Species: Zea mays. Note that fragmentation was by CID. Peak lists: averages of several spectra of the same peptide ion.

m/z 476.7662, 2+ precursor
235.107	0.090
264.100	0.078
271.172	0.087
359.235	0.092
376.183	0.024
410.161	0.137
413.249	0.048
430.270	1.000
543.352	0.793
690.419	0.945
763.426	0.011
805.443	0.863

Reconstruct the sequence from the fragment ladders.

Charge 2+ and m/z 476.7662 put the neutral mass of the precursor at 951.518 Da.

y series read C-terminus first; origin at water plus a proton (19.018):
y ion 359.235: +340.217 = a gap, not read here
y ion 430.270: +71.035 = A
y ion 543.352: +113.082 = L/I
y ion 690.419: +147.067 = F
y ion 805.443: +115.024 = D
End of the y ladder to MH+: 147.08 = F

So far the sequence reads FDFLA[340.217 Da], with masses in place of the unread parts. Any L could be I.

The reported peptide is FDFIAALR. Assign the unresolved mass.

340.217 = ALR (calculated 340.222)
Its calculated mass is 951.518 Da, and the precursor gives 951.518.

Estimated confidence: high, 99%
Peak assignments: y2-NH3 (271.172); y3 (359.235); internal DFI (376.183); b3 (410.161); y4-NH3 (413.249); y4 (430.270); y5 (543.352); y6 (690.419); y7 (805.443)